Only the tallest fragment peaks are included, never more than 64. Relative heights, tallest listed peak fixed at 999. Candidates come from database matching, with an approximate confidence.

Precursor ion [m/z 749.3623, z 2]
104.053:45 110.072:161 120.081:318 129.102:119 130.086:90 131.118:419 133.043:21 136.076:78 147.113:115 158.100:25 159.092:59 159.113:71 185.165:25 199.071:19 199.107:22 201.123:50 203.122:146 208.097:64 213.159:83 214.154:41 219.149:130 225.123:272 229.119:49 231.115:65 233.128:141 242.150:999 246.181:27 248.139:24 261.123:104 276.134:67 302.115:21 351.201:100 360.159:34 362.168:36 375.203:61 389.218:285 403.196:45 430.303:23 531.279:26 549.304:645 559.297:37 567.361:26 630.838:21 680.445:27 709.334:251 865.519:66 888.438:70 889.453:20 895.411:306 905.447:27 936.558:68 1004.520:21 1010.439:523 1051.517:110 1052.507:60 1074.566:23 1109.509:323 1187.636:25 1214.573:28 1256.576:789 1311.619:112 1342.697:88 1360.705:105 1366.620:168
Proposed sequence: IQFVDWC(+57.02)PTGFK (prob. 0.99)
Modified residues: carbamidomethylation on C7
Monoisotopic mass: 1496.7122 Da
Error: -1.5 ppm
Share of listed intensity explained: 68%
Precursor neutral mass: 1496.710 Da
Termini: one end was not made by the enzyme
Fragment assignments:
120.081,imm. F
129.102,y1-H2O
130.086,y1-NH3
133.043,imm. C(cam)
147.113,y1
159.092,imm. W
199.107,int(PT)
214.154,a2
225.123,b2-NH3
242.150,b2
248.139,int(QF-CO)
276.134,int(QF)
302.115,int(DW)
351.201,y3
362.168,int(FVD)
375.203,int(QFV)
389.218,b3
403.196,int(PTGF)
549.304,y5
709.334,y6
895.411,y7
1010.439,y8
1109.509,y9
1256.576,y10
1366.620,y11-H2O

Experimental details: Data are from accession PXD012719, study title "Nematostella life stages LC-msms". The sample under study is from Nematostella vectensis. Proteins were digested with trypsin. These spectra were measured on Q Exactive. Peaks come from MaxQuant's processed lists, in which most multiply charged fragments are given as 1+.